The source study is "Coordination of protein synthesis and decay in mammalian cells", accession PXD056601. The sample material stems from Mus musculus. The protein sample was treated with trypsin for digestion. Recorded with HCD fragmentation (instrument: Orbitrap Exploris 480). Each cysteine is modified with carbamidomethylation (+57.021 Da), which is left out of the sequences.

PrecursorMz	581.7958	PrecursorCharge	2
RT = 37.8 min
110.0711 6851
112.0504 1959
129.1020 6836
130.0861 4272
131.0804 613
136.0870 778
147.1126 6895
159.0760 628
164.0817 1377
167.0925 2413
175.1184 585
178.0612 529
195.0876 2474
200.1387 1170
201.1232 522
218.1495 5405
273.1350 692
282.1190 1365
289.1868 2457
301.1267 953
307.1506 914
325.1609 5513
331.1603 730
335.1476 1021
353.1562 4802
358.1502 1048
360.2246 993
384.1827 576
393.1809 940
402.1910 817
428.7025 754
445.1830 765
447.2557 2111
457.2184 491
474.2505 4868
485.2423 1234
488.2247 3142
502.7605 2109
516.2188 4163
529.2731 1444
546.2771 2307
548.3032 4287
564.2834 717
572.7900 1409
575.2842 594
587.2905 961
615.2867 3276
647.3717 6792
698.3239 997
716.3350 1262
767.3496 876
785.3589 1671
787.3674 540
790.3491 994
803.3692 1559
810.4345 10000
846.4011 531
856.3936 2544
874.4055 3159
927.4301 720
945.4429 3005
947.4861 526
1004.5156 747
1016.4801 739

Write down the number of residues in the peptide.
It contains 12 residues.

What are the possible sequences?
ASGHYVTSAAAK
ID confidence: 99%

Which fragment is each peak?
147.1126: y1
218.1495: y2
289.1868: y3
360.2246: y4
447.2557: y5
548.3032: y6
647.3717: y7
810.4345: y8
947.4861: y9
474.2505: y9²⁺
1004.5156: y10
502.7605: y10²⁺
546.2771: y11²⁺
159.0760: b2
353.1562: b4
516.2188: b5
615.2867: b6
716.3350: b7
803.3692: b8
402.1910: b8²⁺
874.4055: b9
945.4429: b10
1016.4801: b11
129.1020: y1-H2O
130.0861: y1-NH3
200.1387: y2-H2O
201.1232: y2-NH3
335.1476: b4-H2O
698.3239: b7-H2O
785.3589: b8-H2O
393.1809: b8-H2O²⁺
856.3936: b9-H2O
428.7025: b9-H2O²⁺
927.4301: b10-H2O
131.0804: a2
325.1609: a4
488.2247: a5
587.2905: a6
572.7900: prec-H2O²⁺
167.0925: int. GH-CO
195.0876: int. GH
273.1350: int. HY-CO
282.1190: int. SGH
301.1267: int. HY
331.1603: int. TSAA
358.1502: int. GHY
445.1830: int. SGHY
457.2184: int. GHYV
110.0711: immonium H

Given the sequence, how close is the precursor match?
theoretical_mz=581.7962; error=-0.7 ppm.

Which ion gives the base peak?
What appears at m/z 810.4345 is y8, namely the last 8 residues (YVTSAAAK), charge 1+.

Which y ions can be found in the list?
y1, y2, y3, y4, y5, y6, y7, y8, y9, y10 and y11.